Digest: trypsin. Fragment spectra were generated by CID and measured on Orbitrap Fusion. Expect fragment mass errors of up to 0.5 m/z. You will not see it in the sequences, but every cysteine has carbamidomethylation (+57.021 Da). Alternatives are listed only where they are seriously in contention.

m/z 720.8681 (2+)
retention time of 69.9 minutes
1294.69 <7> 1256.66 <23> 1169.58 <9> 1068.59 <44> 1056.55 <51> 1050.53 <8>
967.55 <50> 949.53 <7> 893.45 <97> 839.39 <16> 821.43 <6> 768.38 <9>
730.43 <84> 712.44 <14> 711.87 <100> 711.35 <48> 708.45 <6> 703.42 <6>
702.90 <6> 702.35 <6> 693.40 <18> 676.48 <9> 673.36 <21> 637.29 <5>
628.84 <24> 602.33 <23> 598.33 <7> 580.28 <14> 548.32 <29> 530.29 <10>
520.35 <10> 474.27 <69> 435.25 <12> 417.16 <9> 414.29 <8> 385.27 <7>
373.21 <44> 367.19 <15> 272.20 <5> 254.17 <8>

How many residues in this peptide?
13 amino acid residues.

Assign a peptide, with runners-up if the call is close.
AISLYYGAQTPEK (confident, 99%)

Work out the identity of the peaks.
  373.21 y3
  474.27 y4
  602.33 y5
  673.36 y6
  730.43 y7
  893.45 y8
  1056.55 y9
  1169.58 y10
  1256.66 y11
  628.84 y11(2+)
  272.20 b3
  385.27 b4
  548.32 b5
  711.35 b6
  768.38 b7
  839.39 b8
  967.55 b9
  1068.59 b10
  1294.69 b12
  676.48 y12-18(2+)
  254.17 b3-18
  367.19 b4-18
  530.29 b5-18
  693.40 b6-18
  821.43 b8-18
  949.53 b9-18
  1050.53 b10-18
  520.35 a5
  711.87 parent-18(2+)

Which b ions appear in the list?
b3, b4, b5, b6, b7, b8, b9, b10 and b12.